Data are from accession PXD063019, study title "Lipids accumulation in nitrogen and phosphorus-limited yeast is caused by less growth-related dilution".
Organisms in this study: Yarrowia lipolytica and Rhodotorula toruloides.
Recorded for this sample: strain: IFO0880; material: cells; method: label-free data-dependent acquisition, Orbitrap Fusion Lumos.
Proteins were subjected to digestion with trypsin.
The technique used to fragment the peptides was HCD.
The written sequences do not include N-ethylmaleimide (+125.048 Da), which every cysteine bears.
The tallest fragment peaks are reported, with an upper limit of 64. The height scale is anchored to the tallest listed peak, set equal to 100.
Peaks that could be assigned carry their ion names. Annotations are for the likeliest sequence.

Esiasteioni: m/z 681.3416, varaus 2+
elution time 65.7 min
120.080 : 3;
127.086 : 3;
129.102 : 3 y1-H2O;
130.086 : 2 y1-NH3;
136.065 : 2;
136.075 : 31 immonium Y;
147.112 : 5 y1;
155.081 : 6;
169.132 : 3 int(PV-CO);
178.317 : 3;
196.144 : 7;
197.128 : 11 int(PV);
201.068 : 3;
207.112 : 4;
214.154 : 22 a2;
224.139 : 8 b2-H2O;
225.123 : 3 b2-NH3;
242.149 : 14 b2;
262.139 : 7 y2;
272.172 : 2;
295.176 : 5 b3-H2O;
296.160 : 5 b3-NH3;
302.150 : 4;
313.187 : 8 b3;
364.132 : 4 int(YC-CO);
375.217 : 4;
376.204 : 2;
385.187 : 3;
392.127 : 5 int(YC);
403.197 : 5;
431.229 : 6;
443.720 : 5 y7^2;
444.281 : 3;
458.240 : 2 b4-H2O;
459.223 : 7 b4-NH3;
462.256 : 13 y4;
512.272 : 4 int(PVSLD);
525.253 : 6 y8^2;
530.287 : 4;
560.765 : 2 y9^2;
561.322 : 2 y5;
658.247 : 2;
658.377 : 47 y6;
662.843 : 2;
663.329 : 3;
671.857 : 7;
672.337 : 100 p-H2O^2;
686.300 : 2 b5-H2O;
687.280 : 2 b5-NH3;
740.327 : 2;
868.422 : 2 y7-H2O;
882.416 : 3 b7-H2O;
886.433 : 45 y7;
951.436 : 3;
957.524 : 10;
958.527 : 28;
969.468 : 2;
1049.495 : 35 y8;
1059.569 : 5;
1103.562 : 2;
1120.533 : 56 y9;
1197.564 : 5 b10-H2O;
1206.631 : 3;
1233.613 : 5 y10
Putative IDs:
* QLAYCPVSLDK 99%
PTMs: only the fixed ones
Elemental formula: C61H96N14O19S
Theoretical neutral mass: 1360.6697 Da
Bonds covered: 9 of 10
Measured neutral mass: 1360.669 Da